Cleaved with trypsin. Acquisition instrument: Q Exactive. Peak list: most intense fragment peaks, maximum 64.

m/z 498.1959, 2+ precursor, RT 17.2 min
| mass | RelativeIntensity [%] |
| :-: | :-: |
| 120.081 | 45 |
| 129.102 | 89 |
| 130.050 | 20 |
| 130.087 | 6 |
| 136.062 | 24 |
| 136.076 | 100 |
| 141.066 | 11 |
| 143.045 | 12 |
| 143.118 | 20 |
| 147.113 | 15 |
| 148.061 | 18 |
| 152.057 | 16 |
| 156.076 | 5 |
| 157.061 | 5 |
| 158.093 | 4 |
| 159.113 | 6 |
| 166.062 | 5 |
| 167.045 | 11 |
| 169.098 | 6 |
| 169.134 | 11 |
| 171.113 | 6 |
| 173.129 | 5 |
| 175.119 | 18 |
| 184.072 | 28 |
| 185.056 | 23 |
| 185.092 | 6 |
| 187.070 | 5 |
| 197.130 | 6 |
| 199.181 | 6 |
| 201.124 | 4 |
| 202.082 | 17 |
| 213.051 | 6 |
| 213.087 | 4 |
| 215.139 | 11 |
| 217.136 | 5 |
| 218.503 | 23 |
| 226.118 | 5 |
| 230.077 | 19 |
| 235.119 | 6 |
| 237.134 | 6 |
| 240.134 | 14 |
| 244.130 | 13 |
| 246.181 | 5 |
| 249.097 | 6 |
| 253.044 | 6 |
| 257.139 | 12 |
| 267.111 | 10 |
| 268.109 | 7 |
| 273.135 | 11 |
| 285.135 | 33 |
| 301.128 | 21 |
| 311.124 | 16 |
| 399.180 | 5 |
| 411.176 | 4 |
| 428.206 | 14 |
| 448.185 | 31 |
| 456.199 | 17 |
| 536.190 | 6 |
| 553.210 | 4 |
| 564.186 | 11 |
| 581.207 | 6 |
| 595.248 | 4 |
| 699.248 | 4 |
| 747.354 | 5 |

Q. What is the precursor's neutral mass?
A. Result 994.377 Da; calc: (m/z − 1.00728) × 2.

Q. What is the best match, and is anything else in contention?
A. NDGNFHYE
Confidence: 99%
Also possible: n/a

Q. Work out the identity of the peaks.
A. Imm-F (120.081), y1-H2O (130.050), Imm-Y (136.076), y1 (148.061), a2 (202.082), b2-NH3 (213.051), b2 (230.077), y2 (311.124), int NFH (399.180), y3 (448.185), int GNFH (456.199), y4 (595.248)

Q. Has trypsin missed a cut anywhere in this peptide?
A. The peptide contains none.